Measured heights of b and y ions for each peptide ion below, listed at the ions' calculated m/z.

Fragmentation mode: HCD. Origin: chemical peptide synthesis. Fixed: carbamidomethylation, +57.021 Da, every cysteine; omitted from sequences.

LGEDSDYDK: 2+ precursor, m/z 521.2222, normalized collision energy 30
[
147.113;12 y1
171.113;29 b2
262.140;6 y2
300.155;7 b3
415.182;2 b4
425.203;10 y3
540.230;6 y4
627.262;15 y5
742.289;27 y6
871.332;31 y7
928.353;100 y8
]

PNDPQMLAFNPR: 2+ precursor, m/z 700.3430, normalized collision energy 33
[
175.119;20 y1
212.103;39 b2
272.172;27 y2
327.130;84 b3
386.215;17 y3
424.183;4 b4
533.283;20 y4
537.282;28 y9^2
552.241;8 b5
604.320;51 y5
683.282;6 b6
717.404;42 y6
796.366;4 b7
848.445;38 y7
976.503;18 y8
1073.556;100 y9
1188.583;25 y10
1302.626;11 y11
]

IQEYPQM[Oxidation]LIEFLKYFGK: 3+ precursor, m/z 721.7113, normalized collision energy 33
[
147.113;11 y1
204.134;39 y2
242.150;99 b2
351.203;45 y3
371.193;54 b3
378.226;1 y6^2
451.760;4 y7^2
514.266;52 y4
516.282;5 y8^2
534.256;13 b4
572.824;3 y9^2
629.366;2 y10^2
631.309;3 b5
642.361;37 y5
702.883;8 y11^2
755.445;20 y6
759.367;8 b6
766.913;9 y12^2
815.439;100 y13^2
896.971;19 y14^2
902.513;27 y7
906.403;8 b7
961.492;4 y15^2
1019.487;2 b8
1031.556;50 y8
1144.640;30 y9
1257.724;17 y10
1404.760;11 y11
1532.818;2 y12
1629.871;4 y13
]

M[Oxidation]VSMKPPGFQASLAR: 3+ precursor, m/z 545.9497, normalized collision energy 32
[
175.119;6 y1
246.156;2 y2
247.111;12 b2
334.143;5 b3
345.669;1 b6^2
359.240;3 y3
446.272;13 y4
473.759;10 y9^2
517.309;26 y5
522.285;100 y10^2
586.333;12 y11^2
645.368;13 y6
651.853;3 y12^2
690.331;1 b6
695.369;15 y13^2
744.903;3 y14^2
792.436;5 y7
844.406;2 b8
849.458;14 y8
946.510;18 y9
991.474;1 b9
1043.563;44 y10
1171.658;2 y11
]

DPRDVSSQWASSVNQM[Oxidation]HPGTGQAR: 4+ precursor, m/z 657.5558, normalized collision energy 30
[
175.119;8 y1
335.661;6 b6^2
379.177;3 b7^2
431.236;5 y4
443.207;6 b8^2
485.730;4 y9^2
495.900;3 y14^3
536.246;13 b9^2
549.759;5 y10^2
571.765;8 b10^2
583.283;8 b5
589.305;4 y6
606.781;32 y11^2
653.303;6 y18^3
656.315;18 y12^2
658.797;4 b12^2
670.315;15 b6
686.358;49 y7
699.831;28 y13^2
743.347;100 y14^2
757.348;8 b7
778.865;58 y15^2
823.417;16 y8
871.905;24 y16^2
885.406;49 b8
970.452;4 y9
1071.485;5 b9
]

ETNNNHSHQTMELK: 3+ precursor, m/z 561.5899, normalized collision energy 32
[
147.113;67 y1
231.098;9 b2
260.197;100 y2
389.239;11 y3
443.726;12 y7^2
459.183;9 b4
467.692;11 b8^2
487.242;20 y8^2
520.280;13 y4
531.721;6 b9^2
555.772;24 y9^2
582.245;11 b10^2
612.793;27 y10^2
621.328;42 y5
647.765;9 b11^2
669.815;31 y11^2
710.285;9 b6
712.286;7 b12^2
726.836;71 y12^2
749.386;31 y6
768.828;11 b13^2
777.360;22 y13^2
797.317;3 b7
886.445;13 y7
934.376;3 b8
973.477;19 y8
1110.536;4 y9
]

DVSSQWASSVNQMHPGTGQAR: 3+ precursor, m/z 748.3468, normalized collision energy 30
[
175.119;26 y1
215.103;27 b2
302.135;22 b3
598.783;23 y11^2
648.317;7 y12^2
686.358;100 y7
691.833;29 y13^2
735.349;52 y14^2
770.868;72 y15^2
823.417;30 y8
863.908;55 y16^2
935.413;23 b18^2
954.457;9 y9
971.453;6 y18^2
1014.969;8 y19^2
1196.559;6 y11
]

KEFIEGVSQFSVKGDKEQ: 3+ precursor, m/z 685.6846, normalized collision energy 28
[
147.076;100 y1
258.145;9 b2
352.682;7 y6^2
352.684;7 b6^2
402.217;7 y7^2
402.219;7 b7^2
405.213;13 b3
445.733;7 y8^2
445.735;7 b8^2
518.297;10 b4
519.267;8 y9^2
576.262;18 y5
626.812;16 y11^2
626.814;16 b11^2
647.340;15 b5
676.346;19 y12^2
676.348;19 b12^2
704.357;33 y6
704.361;33 b6
704.857;24 y13^2
769.378;35 y14^2
803.426;22 y7
803.430;22 b7
825.920;17 y15^2
826.420;23 b15^2
890.458;27 y8
890.462;27 b8
890.467;27 b16^2
899.455;41 y16^2
954.989;27 b17^2
963.976;33 y17^2
1018.520;10 b9
1037.526;7 y9
1252.617;8 y11
1252.621;8 b11
]

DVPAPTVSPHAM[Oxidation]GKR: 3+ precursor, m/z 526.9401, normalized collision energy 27
[
175.119;2 y1
215.103;9 b2
312.155;2 b3
358.187;1 y6^2
383.193;1 b4
406.713;2 y7^2
450.229;2 y8^2
499.764;3 y9^2
550.287;3 y10^2
578.308;1 y5
598.814;100 y11^2
634.332;13 y12^2
682.859;49 y13^2
812.420;4 y7
899.452;3 y8
998.520;1 y9
1196.620;1 y11
]

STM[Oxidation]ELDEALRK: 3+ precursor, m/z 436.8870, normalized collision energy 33
[
147.113;86 y1
189.087;27 b2
244.171;28 y4^2
303.214;24 y2
308.692;11 y5^2
336.122;6 b3
366.206;21 y6^2
416.298;60 y3
422.748;23 y7^2
465.165;10 b4
487.269;16 y8^2
487.335;84 y4
560.787;20 y9^2
616.378;68 y5
731.405;100 y6
844.489;44 y7
973.531;21 y8
]

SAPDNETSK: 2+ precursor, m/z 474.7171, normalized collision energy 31
[
147.113;6 y1
159.076;16 b2
234.145;7 y2
335.193;6 y3
395.682;100 y7^2
464.235;1 y4
578.278;15 y5
693.305;32 y6
790.358;38 y7
]